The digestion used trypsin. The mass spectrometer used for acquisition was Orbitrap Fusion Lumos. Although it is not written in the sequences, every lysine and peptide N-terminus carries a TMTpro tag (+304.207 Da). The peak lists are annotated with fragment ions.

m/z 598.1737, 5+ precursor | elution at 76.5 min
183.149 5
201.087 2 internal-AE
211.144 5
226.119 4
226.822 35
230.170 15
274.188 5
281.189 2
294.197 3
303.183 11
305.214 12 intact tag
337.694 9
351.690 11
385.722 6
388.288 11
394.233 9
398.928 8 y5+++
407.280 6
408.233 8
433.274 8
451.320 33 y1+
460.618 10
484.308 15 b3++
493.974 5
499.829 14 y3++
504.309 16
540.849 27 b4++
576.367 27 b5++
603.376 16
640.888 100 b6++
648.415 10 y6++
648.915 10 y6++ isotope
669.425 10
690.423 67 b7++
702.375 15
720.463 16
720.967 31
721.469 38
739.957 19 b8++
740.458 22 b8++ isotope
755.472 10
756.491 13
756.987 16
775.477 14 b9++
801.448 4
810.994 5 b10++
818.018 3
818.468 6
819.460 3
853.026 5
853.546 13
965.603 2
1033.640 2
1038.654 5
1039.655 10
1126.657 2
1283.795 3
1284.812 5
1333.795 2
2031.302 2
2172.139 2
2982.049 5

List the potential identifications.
{"TKELAEVVAAATPVKDK": "99%"}

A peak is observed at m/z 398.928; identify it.
The peak at m/z 398.928 is y5+++: the last 5 residues (PVKDK), charge 3+.

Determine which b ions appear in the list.
b3, b4, b5, b6, b7, b8, b9 and b10.

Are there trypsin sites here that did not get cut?
After K2 and K15; 2 in total.

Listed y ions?
y1, y3, y5 and y6.